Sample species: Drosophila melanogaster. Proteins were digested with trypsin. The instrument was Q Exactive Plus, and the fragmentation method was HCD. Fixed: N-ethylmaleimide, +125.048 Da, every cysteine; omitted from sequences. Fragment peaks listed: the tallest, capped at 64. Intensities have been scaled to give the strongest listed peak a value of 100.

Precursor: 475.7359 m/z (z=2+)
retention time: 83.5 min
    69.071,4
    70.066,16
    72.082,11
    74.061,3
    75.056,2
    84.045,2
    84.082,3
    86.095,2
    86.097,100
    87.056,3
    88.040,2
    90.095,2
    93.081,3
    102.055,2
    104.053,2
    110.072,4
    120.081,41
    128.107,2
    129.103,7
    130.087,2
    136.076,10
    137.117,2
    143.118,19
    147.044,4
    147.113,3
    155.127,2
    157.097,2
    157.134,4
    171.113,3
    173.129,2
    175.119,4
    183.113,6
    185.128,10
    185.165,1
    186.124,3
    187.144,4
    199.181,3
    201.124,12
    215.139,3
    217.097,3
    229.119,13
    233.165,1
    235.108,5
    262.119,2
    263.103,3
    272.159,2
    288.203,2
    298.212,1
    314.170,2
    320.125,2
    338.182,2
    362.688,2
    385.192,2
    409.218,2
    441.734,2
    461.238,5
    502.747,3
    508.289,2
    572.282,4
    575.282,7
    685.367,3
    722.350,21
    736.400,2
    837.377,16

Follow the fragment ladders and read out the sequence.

The neutral mass is 949.457 Da for the 2+ precursor at m/z 475.7359.

y-ion ladder, read starting at the C-terminus, from H2O plus a proton (19.018):
y1 185.128: +166.110 = R(+10.01)
y2 314.170: +129.042 = E
y3 461.238: +147.068 = F
y4 575.282: +114.044 = N
y5 722.350: +147.068 = F
y6 837.377: +115.027 = D
Whole peptide (MH+) minus the last y ion: 113.09 = L/I

With a calculated mass of 949.453 Da, IDFNFER[+10.0083] is the matched peptide. The masses do not tell L from I, so that choice is not read from the ladders.

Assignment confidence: 99%
Fragment ions: immonium E-H2O at 84.045 | immonium L/I at 86.097 | immonium N at 87.056 | immonium D at 88.040 | immonium E at 102.055 | immonium F at 120.081 | y1 at 185.128 | a2 at 201.124 | b2 at 229.119 | internal DF-CO at 235.108 | internal FN at 262.119 | internal DF at 263.103 | y2 at 314.170 | y3 at 461.238 | y4 at 575.282 | y5 at 722.350 | y6 at 837.377